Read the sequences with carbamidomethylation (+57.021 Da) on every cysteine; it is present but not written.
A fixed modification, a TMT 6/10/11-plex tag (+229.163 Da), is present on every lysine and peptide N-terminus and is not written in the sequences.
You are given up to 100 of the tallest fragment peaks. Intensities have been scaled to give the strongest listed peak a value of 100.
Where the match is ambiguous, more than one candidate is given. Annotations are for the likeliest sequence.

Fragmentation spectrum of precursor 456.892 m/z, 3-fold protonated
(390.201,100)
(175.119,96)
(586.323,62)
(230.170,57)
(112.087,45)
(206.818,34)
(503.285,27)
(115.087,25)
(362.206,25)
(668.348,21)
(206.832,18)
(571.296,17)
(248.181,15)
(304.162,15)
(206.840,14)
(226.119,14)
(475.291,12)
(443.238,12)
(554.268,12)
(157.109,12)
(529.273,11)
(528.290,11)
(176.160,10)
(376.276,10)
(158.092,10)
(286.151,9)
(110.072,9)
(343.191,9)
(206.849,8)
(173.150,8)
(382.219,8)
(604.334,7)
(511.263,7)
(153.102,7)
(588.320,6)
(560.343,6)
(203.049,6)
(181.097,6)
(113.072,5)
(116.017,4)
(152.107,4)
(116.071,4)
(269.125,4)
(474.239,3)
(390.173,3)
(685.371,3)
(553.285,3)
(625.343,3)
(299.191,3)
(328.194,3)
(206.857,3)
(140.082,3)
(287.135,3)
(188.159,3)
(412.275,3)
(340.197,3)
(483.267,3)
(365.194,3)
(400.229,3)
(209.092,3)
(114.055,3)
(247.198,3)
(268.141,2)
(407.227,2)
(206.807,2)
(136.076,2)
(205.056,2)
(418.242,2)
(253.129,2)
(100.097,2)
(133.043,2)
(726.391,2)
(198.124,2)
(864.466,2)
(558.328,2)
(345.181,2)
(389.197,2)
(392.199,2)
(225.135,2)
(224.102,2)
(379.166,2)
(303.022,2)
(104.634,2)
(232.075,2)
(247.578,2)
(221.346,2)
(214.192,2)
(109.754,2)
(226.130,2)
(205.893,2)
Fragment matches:
* 175.12 = y1+ +R
* 304.16 = y2+ +E
* 588.32 = y4+ +QR
* 685.37 = y5+ +P
* 343.19 = y5++
* 390.20 = b1+ +C
* 503.29 = b2+ +L
* 157.11 = y1-H2O+
* 158.09 = y1-NH3+
* 286.15 = y2-H2O+
* 287.14 = y2-NH3+
* 443.24 = y3-NH3+
* 571.30 = y4-NH3+
* 668.35 = y5-NH3+
* 586.32 = b3-H3PO4+
* 362.21 = a1+
* 475.29 = a2+
* 198.12 = internal PQ-CO
* 226.12 = internal PQ
* 382.22 = internal PQR
* 511.26 = internal PQRE
* 112.09 = immonium R-NH3
* 133.04 = immonium C(cam)
* 230.17 = whole tag
Candidates:
* CLT[Phospho]PQRER (firm, 99%)
Mods: phosphorylation on T3
Calculated monoisotopic mass: 1367.6584 Da
Matched intensity: 63%
Backbone bonds with an ion: 6 of 7
Source protein: Serine/arginine repetitive matrix protein 2 (SRRM2, Q9UQ35)
Protein's organism: Homo sapiens
Measured neutral mass: 1367.654 Da
Residues the ladder does not order: Q5-R6

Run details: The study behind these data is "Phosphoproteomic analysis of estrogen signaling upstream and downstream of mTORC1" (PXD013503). The material is from Homo sapiens. Sample details: strain: MCF-7; material: cells; mixed conditions: estrogen; estrogen plus rapamycin. Instrument used: Q Exactive.